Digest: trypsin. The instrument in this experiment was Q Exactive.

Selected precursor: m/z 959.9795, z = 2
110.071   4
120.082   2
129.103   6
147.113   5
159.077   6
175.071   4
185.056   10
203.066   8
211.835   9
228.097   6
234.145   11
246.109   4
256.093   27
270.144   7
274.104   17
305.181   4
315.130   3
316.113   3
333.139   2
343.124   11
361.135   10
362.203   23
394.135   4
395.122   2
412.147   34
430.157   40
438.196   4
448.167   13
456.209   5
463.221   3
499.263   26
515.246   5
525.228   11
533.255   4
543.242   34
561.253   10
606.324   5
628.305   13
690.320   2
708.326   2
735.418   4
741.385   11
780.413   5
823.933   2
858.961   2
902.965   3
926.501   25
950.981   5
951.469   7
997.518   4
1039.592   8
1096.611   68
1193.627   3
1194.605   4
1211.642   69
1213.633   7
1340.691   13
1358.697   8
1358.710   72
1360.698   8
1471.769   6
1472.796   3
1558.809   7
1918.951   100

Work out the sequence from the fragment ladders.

The neutral mass calculated from the precursor m/z 959.9795 and charge 2+ is 1917.944 Da.

y series, read from the C-terminus, starting from water plus a proton (19.018):
y1 147.113: +128.095 = K
y2 234.145: +87.032 = S
y3 305.181: +71.036 = A
y4 362.203: +57.022 = G
y5 499.263: +137.060 = H
y6 628.305: +129.042 = E
y7 741.385: +113.080 = L/I
y9 926.501: +185.116 = perhaps G + K (order unknown)
y10 1039.592: +113.091 = L/I
y11 1096.611: +57.019 = G
y12 1211.642: +115.031 = maybe D
y13 1358.710: +147.068 = F
y15 1558.809: +200.099 = perhaps A + E, or L/I + S, or T + V (order unknown)
Delta mass, final y ion to intact peptide (MH+): 360.14 = residues left unassigned

The b ladder begins at 1.007 (a proton) and is read from the N-terminus:
b2 203.066: +202.059 = perhaps A + M, or C + V, or D + S (order unknown)
b3 274.104: +71.038 = A
b4 361.135: +87.031 = S
b5 448.167: +87.032 = S
b6 561.253: +113.086 = L/I
b7 708.326: +147.073 = F

These steps get as far as <202.059>ASSLF<115.031>GL<185.116>LEHGASK, leaving the gaps open. L is written for L/I.

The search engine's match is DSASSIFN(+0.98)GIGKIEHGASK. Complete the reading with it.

202.059 Da is DS, whose residues add up to 202.059.
115.031 Da is N(+0.98), whose residues add up to 115.027.
185.116 Da is GK, whose residues add up to 185.116.
Total: 1917.943 Da calculated, 1917.944 Da from the precursor.

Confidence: near certain
Annotation: 1918.951 precursor | 1358.710 y13 | 1211.642 y12 | 1096.611 y11 | 430.157 b5-H2O | 543.242 b6-H2O | 256.093 b3-H2O | 499.263 y5 | 926.501 y9 | 362.203 y4 | 274.104 b3 | 448.167 b5 | 1340.691 y13-H2O | 628.305 y6 | 741.385 y7 | 343.124 b4-H2O | 234.145 y2 | 361.135 b4 | 185.056 b2-H2O | 561.253 b6 | 1039.592 y10 | 203.066 b2 | 951.469 precursor-NH3^2 | 1558.809 y15 | 129.103 y1-H2O | 159.077 int(SA) | 950.981 precursor-H2O^2 | 147.113 y1 | 606.324 y12^2 | 175.071 a2 | 110.071 immonium H | 246.109 a3 | 305.181 y3 | 533.255 a6 | 1194.605 y12-NH3 | 463.221 int(SIFN(+0.98)) | 1193.627 y12-H2O | 120.082 immonium F | 858.961 y17^2 | 690.320 b7-H2O | 333.139 a4 | 708.326 b7